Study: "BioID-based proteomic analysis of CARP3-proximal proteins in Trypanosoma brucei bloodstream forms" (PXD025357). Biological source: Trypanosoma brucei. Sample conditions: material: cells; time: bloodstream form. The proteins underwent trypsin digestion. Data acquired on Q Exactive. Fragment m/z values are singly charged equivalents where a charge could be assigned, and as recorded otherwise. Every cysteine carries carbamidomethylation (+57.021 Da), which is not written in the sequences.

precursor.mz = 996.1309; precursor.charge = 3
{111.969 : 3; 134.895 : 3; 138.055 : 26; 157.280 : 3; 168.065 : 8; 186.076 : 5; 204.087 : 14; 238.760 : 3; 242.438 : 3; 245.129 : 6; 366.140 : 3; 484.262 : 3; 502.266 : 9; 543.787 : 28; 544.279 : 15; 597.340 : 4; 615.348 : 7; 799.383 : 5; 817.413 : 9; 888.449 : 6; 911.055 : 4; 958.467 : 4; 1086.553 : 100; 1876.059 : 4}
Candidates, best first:
- GTPFVLGGGDGNEDNNAADVPTAGANQGTAAK	0.60
Measured neutral mass: 2985.371 Da
What each peak is:
- internal PF, 245.13
- b5-H2O, 484.26
- b5, 502.27
- y12++, 543.79
- b6-H2O, 597.34
- b6, 615.35
- y9, 817.41
- y10, 888.45
- b11, 958.47
- y12, 1086.55